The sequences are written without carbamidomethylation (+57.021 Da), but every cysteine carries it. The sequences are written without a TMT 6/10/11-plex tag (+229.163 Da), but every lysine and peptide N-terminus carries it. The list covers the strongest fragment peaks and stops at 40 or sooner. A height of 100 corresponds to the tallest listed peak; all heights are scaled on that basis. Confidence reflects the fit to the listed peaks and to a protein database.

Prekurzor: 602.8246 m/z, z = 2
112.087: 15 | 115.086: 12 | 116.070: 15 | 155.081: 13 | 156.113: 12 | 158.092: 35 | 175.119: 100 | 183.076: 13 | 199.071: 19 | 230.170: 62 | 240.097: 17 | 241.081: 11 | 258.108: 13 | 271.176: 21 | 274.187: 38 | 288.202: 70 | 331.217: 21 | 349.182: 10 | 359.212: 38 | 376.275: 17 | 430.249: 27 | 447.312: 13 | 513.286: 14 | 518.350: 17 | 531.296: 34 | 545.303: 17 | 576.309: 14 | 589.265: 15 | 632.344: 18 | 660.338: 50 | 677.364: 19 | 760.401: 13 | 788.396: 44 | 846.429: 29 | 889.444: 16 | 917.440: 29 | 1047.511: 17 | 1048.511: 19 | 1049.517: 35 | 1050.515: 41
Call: EATEQEIR
ID confidence: 99%
Modifications: only the fixed ones; Calculated mass: 1203.6298 Da; Precursor error: +4.0 ppm; Observed mass: 1203.635 Da; Residues whose order the peaks leave open: none
Peak assignments:
  112.087 immonium R-NH3
  158.092 y1-NH3
  175.119 y1
  230.170 tag ion
  240.097 int EQ-H2O
  258.108 int EQ
  271.176 y2-NH3
  288.202 y2
  331.217 a1
  359.212 b1
  430.249 b2
  513.286 b3-H2O
  531.296 b3
  545.303 y4
  632.344 a4
  660.338 b4
  760.401 a5
  788.396 b5
  846.429 y7
  889.444 a6
  917.440 b6

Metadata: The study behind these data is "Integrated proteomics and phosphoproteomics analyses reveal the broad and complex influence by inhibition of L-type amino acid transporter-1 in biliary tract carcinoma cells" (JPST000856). This one is from Homo sapiens. Peptides were produced with trypsin as the protease. The instrument used was Q Exactive.